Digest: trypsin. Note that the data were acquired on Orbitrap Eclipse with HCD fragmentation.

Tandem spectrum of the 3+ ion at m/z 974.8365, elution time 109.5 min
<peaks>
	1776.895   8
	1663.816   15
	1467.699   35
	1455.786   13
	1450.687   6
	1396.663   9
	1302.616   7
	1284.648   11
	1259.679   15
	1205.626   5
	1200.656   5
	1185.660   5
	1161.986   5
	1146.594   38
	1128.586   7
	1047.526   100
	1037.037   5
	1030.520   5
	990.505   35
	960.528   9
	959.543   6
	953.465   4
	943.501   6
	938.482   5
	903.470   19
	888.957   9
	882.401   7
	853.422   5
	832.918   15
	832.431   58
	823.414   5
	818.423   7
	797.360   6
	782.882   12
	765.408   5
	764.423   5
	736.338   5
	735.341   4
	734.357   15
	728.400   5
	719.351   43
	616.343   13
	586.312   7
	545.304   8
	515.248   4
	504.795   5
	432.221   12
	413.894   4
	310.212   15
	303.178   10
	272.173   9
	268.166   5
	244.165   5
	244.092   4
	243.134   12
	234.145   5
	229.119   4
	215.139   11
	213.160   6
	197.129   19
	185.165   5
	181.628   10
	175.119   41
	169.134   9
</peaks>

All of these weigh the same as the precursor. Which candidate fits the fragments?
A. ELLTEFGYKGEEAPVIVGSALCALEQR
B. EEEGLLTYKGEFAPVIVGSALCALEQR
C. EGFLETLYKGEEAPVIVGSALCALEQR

Best fit: A
b and y ions matched to peaks: 25 for A, 22 for B and 23 for C.

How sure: 99%
Ions assigned: 169.13 [internal PV-CO]; 175.12 [y1]; 185.17 [internal VI-CO]; 197.13 [internal PV]; 213.16 [internal VI]; 215.14 [a2]; 243.13 [b2]; 268.17 [internal APV]; 303.18 [y2]; 310.21 [internal PVI]; 432.22 [y3]; 545.30 [y4]; 586.31 [b5]; 616.34 [y5]; 719.35 [y6]; 728.40 [y14^2]; 734.36 [b13^2]; 782.88 [b14^2]; 823.41 [b15-H2O^2]; 832.43 [y7]; 888.96 [b16^2]; 903.47 [y8]; 938.48 [b17^2]; 953.47 [b8]; 990.51 [y9]; 1037.04 [b20-H2O^2]; 1047.53 [y10]; 1128.59 [y11-H2O]; 1146.59 [y11]; 1259.68 [y12]; 1396.66 [b12]; 1450.69 [b13-NH3]; 1455.79 [y14]; 1467.70 [b13]; 1663.82 [b15]; 1776.90 [b16]